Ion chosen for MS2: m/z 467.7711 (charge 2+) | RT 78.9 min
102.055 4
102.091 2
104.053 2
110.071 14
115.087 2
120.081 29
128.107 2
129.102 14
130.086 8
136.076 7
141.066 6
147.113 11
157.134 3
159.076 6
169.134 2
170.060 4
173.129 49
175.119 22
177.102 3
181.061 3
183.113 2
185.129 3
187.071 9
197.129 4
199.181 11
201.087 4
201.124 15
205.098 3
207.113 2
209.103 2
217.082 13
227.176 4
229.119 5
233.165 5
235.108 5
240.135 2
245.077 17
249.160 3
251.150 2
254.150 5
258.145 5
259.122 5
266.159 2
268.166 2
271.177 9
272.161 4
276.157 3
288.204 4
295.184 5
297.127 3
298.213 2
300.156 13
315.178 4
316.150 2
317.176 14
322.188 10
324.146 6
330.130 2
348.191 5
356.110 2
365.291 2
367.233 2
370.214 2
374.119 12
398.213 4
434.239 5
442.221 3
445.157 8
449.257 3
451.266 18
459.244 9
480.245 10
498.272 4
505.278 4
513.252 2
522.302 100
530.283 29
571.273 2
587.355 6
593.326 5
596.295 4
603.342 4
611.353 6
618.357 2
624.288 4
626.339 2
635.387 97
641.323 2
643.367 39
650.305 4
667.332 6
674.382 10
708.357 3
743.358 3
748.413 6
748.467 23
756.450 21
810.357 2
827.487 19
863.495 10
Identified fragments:
m/z 522.30: y4
m/z 635.39: y5
m/z 748.47: y6
m/z 175.12: y1
m/z 451.27: y3
m/z 300.16: b3
m/z 863.50: y7
m/z 187.07: b2
m/z 271.18: y2-NH3
m/z 136.08: immonium Y
m/z 159.08: a2
m/z 434.24: y3-NH3
m/z 348.19: int(IAY)
m/z 272.16: a3
m/z 288.20: y2
m/z 505.28: y4-NH3
m/z 298.21: int(IIA)
m/z 618.36: y5-NH3
Call: ADIIAYLR [secure, 99%]
Formula: C43H71N11O12
Monoisotopic mass: 933.5284 Da
Error: -0.8 ppm
Intensity explained: 37%
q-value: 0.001
Residues the ladder does not order: none
Looks chimeric with: HKENWDIGFEK/3 at m/z 468.23, with y1 147.11, b2 266.16, y2 276.16, y4 480.25, y5 593.33, y6 708.36, b6 810.36

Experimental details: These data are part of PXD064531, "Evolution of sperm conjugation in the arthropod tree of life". Sample conditions: organism: Cuerna striata; material: spermatostyles (pooled from several males); extract: SDS-PAGE gel slice, in-gel tryptic digest; fraction: gel slice 3. For digestion, trypsin was used. The mass spectrometer used for acquisition was Orbitrap Fusion Lumos.